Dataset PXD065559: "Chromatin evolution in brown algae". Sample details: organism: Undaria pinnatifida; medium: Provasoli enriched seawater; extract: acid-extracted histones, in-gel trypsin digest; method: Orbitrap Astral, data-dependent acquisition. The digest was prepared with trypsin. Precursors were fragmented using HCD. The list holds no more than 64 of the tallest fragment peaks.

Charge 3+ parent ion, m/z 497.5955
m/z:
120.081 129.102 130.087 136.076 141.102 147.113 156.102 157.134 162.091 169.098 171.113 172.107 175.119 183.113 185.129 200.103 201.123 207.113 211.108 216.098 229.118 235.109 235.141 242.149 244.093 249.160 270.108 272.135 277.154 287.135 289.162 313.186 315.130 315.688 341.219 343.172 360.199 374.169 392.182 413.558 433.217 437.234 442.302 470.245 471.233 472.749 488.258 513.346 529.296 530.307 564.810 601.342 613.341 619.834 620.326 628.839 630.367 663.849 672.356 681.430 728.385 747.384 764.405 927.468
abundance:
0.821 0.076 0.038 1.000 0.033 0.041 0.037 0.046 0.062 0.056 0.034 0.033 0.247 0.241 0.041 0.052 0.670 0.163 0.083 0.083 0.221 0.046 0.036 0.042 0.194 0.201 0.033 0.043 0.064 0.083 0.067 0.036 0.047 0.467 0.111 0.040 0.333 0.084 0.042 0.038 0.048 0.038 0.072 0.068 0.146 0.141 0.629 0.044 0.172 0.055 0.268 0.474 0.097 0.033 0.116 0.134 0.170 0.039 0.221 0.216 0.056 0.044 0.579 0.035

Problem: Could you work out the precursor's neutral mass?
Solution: The expression (m/z − 1.00728) × 3 evaluates to 1489.765 Da.

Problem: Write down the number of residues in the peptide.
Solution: It has 13 residues.

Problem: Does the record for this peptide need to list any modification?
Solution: Negative.

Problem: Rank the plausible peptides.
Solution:
1) FSQALAQDPTTRR: very strong, 99%

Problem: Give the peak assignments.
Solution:
* 175.119 = y1
* 630.367 = y5
* 315.688 = y5++
* 437.234 = y7++
* 472.749 = y8++
* 529.296 = y9++
* 564.810 = y10++
* 628.839 = y11++
* 672.356 = y12++
* 235.109 = b2
* 613.341 = y5-NH3
* 927.468 = y8-NH3
* 619.834 = y11-H2O++
* 620.326 = y11-NH3++
* 207.113 = a2
* 287.135 = internal SQA
* 313.186 = internal QAL
* 315.130 = internal AQD
* 120.081 = immonium F

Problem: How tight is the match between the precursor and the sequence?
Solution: The deviation from the calculated m/z of 497.5952 is +0.6 ppm.

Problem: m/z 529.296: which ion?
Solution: m/z 529.296: y9++, the last 9 residues (LAQDPTTRR), charge 2+.

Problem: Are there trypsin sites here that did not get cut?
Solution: Count: 1. Location: after R12.

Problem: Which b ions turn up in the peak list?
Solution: b2.